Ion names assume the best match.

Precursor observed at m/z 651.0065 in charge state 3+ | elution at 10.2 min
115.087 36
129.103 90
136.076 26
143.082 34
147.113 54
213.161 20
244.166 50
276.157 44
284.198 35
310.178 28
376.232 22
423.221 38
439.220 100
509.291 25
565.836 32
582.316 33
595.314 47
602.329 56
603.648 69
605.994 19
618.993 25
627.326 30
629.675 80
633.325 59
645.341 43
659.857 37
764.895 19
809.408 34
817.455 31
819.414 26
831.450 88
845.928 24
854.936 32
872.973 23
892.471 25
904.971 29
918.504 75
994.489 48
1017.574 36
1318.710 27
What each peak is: [(147.113, "y1"), (310.178, "y2"), (809.408, "y7"), (994.489, "y9"), (1318.710, "y12"), (659.857, "y12++"), (831.450, "y16++"), (904.971, "y17++"), (603.648, "y17+++"), (143.082, "b2"), (129.103, "y1-H2O"), (602.329, "y11-H2O++"), (872.973, "y17-CH4SO++"), (627.326, "b14-NH3++"), (115.087, "a2"), (629.675, "precursor-CH4SO+++"), (136.076, "immonium Y")]
Top candidate: AAM(+15.99)GSAKPVKGQGAEELYK
ID confidence: 90%
Next best: -
Calculated mass: 1949.9881 Da; Precursor mass error: +4.9 ppm; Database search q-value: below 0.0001; Species: Nitratidesulfovibrio vulgaris
Likely co-fragmented peptide: VAIVTSKPQTTR (2+), giving b3 284.198, y7 817.455, y8 918.504, y9 1017.574

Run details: Species listed for the study: Nitratidesulfovibrio vulgaris str. Hildenborough and Methanococcus maripaludis S2. Sample conditions: material: whole cells; medium: CCMA medium, anaerobic, 37 °C; time: stationary phase. The proteins underwent trypsin digestion. Tandem mass spectra were obtained on Orbitrap Exploris 480 by means of HCD fragmentation.